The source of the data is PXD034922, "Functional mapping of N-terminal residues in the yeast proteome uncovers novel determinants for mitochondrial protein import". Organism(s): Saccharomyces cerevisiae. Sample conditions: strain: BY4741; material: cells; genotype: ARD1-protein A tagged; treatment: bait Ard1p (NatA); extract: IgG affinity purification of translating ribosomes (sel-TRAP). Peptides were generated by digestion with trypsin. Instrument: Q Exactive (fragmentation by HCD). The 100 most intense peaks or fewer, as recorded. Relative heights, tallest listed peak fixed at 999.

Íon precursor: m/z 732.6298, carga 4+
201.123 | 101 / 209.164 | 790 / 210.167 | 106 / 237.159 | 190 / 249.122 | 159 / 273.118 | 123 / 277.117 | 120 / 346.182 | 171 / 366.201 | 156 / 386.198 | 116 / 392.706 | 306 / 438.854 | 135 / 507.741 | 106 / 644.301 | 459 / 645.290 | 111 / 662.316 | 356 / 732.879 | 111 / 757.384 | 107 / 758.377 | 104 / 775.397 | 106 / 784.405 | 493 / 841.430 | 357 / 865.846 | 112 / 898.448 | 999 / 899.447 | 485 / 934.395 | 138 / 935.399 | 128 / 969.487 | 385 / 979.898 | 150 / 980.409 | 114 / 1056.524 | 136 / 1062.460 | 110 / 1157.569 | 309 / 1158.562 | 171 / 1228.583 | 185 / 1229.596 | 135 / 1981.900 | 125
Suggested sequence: EFISNALLQQSAAAAAIATSAGGPNNLGNR
How sure: 90%
Modified residues: none | Precursor mass error: +0.1 ppm | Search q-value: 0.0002 | Protein: RNA-binding protein MRN1 (MRN1, Q08925) | Residues: 402-431 | Species: Saccharomyces cerevisiae | Measured neutral mass: 2926.490 Da | Order taken from the database: E1-F2, I3-A6, L8-I17, P24-L27, G28-R30
Annotated peaks: y3 = 346.182 | y7 = 784.405 | y7^2+ = 392.706 | y8 = 841.430 | y9 = 898.448 | y10 = 969.487 | y11 = 1056.524 | y12 = 1157.569 | y13 = 1228.583 | b2 = 277.117 | b6 = 662.316 | b7 = 775.397 | b6-H2O = 644.301 | b6-NH3 = 645.290 | b7-H2O = 757.384 | b7-NH3 = 758.377 | a2 = 249.122 | int IS = 201.123 | int SNA = 273.118 | y9 13C = 899.447 | y13 13C = 1229.596